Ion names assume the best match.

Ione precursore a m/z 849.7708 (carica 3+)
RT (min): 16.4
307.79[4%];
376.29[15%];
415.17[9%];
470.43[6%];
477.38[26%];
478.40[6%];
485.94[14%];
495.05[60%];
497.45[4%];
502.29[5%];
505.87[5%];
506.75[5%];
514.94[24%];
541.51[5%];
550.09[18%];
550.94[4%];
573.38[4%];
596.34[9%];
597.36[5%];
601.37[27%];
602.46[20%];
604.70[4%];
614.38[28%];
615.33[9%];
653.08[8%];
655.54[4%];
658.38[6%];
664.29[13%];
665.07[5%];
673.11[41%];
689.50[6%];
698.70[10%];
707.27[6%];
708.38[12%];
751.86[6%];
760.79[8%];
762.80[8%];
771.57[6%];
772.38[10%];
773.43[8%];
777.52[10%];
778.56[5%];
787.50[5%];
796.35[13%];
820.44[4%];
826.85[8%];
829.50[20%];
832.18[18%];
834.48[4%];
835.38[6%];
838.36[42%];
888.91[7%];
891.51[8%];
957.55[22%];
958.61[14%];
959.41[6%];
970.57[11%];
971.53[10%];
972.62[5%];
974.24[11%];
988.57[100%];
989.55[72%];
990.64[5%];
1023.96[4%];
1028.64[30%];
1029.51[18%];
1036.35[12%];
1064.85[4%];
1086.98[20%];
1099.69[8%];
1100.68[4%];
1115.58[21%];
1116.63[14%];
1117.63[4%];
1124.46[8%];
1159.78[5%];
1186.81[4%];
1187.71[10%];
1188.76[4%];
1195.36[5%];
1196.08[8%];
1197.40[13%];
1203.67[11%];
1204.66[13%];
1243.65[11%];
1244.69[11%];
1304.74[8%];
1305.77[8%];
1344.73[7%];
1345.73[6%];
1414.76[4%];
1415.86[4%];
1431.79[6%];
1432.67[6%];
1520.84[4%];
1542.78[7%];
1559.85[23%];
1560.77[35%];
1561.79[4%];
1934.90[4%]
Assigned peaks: 376.29 y1, 477.38 y2, 614.38 y3, 307.79 y3^2, 777.52 y4, 891.51 y5, 988.57 y6, 495.05 y6^2, 1116.63 y7, 1203.67 y8, 1304.74 y9, 1432.67 y10, 760.79 y11^2, 796.35 y12^2, 974.24 y16^2, 1124.46 y19^2, 502.29 b3, 601.37 b4, 658.38 b5, 772.38 b6, 829.50 b7, 957.55 b8, 1028.64 b9, 514.94 b9^2, 1115.58 b10, 1243.65 b11, 1344.73 b12, 673.11 b12^2, 1431.79 b13, 1559.85 b14, 1036.35 b18^2, 1086.98 b19^2, 596.34 y3-18, 970.57 y6-18, 1099.69 y7-17, 1542.78 b14-17, 771.57 b14-18^2, 573.38 a4, 415.17 b2 or b7^2, 478.40 y2 isotope, 615.33 y3 isotope, 778.56 y4 isotope, 958.61 b8 isotope, 989.55 y6 isotope, 1029.51 b9 isotope, 1100.68 y7-17 isotope, 1117.63 y7 isotope, 1305.77 y9 isotope, 1345.73 b12 isotope
Potential peptides:
1. [TMT6plex]-ANSVGNGQASQTSQPNYHTK[TMT6plex]	almost certain, 99%
Mods: a TMT 6/10/11-plex tag on the N-terminus and a TMT 6/10/11-plex tag on K20 | Elemental formula: C101[13C]8H173N31[15N]2O37 | Monoisotopic mass: 2546.2879 Da | Bonds covered: 18 of 19 | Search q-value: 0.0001 | Source protein: Probable JmjC domain-containing histone demethylation protein 2C (JMJD1C, Q15652) | Taxon: Homo sapiens | Order not shown by the fragments: N2-S3

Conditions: Species sampled: Homo sapiens. Conditions of this sample: run type: fraction series; strain: Jurkat; material: cells; health: T-cell acute lymphoblastic leukemia cell line; time: 4 hours; tmt channels: vehicle (DMSO) x3, ALV1 1 µM, ALV2 1 µM; fraction: 10. Digestion: trypsin. Instrument and fragmentation method: Orbitrap Fusion Lumos, CID. MS2 resolution: low (0.5 m/z tolerance).